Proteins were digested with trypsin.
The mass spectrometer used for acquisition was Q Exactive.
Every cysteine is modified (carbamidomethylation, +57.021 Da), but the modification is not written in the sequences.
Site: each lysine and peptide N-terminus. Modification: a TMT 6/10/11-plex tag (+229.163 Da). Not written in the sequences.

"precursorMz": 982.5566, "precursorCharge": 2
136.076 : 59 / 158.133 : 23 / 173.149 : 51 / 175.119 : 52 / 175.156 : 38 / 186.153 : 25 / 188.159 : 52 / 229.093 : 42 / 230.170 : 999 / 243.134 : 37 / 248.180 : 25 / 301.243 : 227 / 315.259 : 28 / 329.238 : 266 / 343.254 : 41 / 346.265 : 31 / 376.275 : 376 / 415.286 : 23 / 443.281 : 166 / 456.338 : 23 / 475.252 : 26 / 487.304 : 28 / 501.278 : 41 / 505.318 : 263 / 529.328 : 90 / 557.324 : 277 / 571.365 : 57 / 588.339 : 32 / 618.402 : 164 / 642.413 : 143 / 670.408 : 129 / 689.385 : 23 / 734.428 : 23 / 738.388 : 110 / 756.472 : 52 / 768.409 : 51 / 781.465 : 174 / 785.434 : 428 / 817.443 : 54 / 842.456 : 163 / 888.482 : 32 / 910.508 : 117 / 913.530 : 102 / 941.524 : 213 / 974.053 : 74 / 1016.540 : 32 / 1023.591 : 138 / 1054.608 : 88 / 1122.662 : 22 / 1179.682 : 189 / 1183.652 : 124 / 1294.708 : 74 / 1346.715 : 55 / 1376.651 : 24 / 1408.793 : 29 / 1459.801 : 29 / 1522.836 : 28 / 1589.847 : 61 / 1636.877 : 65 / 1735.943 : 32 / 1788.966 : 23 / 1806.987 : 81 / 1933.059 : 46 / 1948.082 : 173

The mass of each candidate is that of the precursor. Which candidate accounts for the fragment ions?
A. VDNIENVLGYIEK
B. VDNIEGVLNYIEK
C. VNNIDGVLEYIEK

C, VNNIDGVLEYIEK. b and y ions matched: 8 for A, 8 for B and 20 for C.

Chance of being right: 0.99
Annotated peaks: 376.275 is y1 +K | 505.318 is y2 +E | 618.402 is y3 +I | 781.465 is y4 +Y | 910.508 is y5 +E | 1023.591 is y6 +L | 1122.662 is y7 +V | 1179.682 is y8 +G | 1294.708 is y9 +D | 329.238 is b1 +V | 443.281 is b2 +N | 557.324 is b3 +N | 670.408 is b4 +I | 785.434 is b5 +D | 842.456 is b6 +G | 941.524 is b7 +V | 1054.608 is b8 +L | 1183.652 is b9 +E | 1346.715 is b10 +Y | 1459.801 is b11 +I | 487.304 is y2-H2O | 768.409 is b5-NH3 | 301.243 is a1 | 415.286 is a2 | 529.328 is a3 | 642.413 is a4 | 913.530 is a7 | 974.053 is prec-NH3++ | 229.093 is int. NN | 243.134 is int. LE | 136.076 is immonium Y | 230.170 is cleaved tag